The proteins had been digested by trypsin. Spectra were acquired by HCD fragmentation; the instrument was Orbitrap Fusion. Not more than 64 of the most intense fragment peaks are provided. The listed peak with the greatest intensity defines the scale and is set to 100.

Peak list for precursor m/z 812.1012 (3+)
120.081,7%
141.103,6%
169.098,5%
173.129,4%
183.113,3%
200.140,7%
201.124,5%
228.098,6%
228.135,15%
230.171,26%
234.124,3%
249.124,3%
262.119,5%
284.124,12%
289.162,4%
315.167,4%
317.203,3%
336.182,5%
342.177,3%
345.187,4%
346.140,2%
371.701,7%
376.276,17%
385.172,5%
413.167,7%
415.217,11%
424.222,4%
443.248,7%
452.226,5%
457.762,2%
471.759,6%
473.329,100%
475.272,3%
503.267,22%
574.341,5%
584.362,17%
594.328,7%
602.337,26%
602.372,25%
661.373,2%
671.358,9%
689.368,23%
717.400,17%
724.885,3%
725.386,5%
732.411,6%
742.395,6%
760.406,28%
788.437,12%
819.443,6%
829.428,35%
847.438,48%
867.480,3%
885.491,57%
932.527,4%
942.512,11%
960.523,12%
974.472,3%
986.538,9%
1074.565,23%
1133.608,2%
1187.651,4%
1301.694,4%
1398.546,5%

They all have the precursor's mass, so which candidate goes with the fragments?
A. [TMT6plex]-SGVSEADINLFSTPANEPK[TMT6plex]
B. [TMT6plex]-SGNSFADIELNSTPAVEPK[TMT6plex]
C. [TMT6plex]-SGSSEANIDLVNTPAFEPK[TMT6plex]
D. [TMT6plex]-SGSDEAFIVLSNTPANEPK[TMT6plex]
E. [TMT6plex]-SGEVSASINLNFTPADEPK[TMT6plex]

E, sequence [TMT6plex]-SGEVSASINLNFTPADEPK[TMT6plex]. Compare the matched b and y ions: 6 for A, 4 for B, 4 for C, 4 for D and 19 for E.

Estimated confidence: 0.99
Assignments: 120.081 -> imm(F), 141.103 -> PA-CO internal, 169.098 -> PA internal, 173.129 -> SI-CO internal, 183.113 -> SI-H2O internal, 200.140 -> IN-CO internal, 201.124 -> SI internal, 228.135 -> IN internal, 230.171 -> whole tag, 234.124 -> NF-CO internal, 249.124 -> FT internal, 262.119 -> NF internal, 284.124 -> PAD internal, 315.167 -> SIN internal, 317.203 -> b1, 342.177 -> NLN internal, 376.276 -> y1, 385.172 -> TPAD internal, 413.167 -> PADE internal, 443.248 -> y6^2+, 473.329 -> y2, 475.272 -> a3, 503.267 -> b3, 574.341 -> a4, 584.362 -> y3-H2O, 602.337 -> b4, 602.372 -> y3, 661.373 -> a5, 671.358 -> b5-H2O, 689.368 -> b5, 717.400 -> y4, 732.411 -> a6, 742.395 -> b6-H2O, 760.406 -> b6, 788.437 -> y5, 819.443 -> a7, 829.428 -> b7-H2O, 847.438 -> b7, 867.480 -> y6-H2O, 885.491 -> y6, 932.527 -> a8, 942.512 -> b8-H2O, 960.523 -> b8, 986.538 -> y7, 1074.565 -> b9, 1133.608 -> y8, 1187.651 -> b10, 1301.694 -> b11